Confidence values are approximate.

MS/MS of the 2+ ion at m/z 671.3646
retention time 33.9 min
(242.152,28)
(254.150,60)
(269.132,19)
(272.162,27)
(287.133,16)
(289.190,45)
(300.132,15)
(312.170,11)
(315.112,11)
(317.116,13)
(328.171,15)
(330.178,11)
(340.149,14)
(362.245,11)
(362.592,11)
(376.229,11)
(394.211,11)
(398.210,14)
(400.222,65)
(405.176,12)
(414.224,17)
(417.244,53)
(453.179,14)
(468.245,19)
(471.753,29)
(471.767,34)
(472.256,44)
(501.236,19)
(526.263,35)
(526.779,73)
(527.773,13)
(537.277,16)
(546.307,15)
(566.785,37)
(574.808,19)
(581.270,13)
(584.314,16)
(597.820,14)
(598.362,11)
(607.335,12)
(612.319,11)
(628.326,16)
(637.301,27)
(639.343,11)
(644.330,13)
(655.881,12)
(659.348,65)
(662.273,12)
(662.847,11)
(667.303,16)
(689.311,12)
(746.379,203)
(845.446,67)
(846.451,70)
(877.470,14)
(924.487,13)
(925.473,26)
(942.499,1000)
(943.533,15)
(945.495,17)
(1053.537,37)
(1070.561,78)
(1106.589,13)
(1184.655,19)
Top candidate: ASLQPVSNQIER
Reliability: confident, 99%
Elemental formula: C56H96N18O20
Calculated mass: 1340.7048 Da
Error: +7.3 ppm
Cleavages seen: 6 of 11
Protein match: Ubiquitin carboxyl-terminal hydrolase CYLD (CYLD, Q9NQC7)
Position in protein: 546-557
Taxon: Homo sapiens
Cleavage: one end was not made by the enzyme
What each peak is: 242.152 -> LQ internal, 254.150 -> b3-H2O, 272.162 -> b3, 287.133 -> y2-NH3, 400.222 -> b4, 414.224 -> y7-H2O++, 417.244 -> y3, 471.753 -> y8++, 526.263 -> PVSNQ internal, 526.779 -> y9-H2O++, 639.343 -> PVSNQI internal, 659.348 -> y5, 662.847 -> parent-NH3++, 746.379 -> y6, 845.446 -> y7, 846.451 -> y7 13C, 924.487 -> y8-H2O, 925.473 -> b9, 942.499 -> y8, 1053.537 -> y9-NH3, 1070.561 -> y9

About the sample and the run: Source organism: Homo sapiens. Experimental condition: material: cerebral cortex; clinical group: chronic traumatic encephalopathy; extract: sarkosyl-insoluble fraction. The protein sample was treated with trypsin for digestion. Acquisition instrument: timsTOF Pro.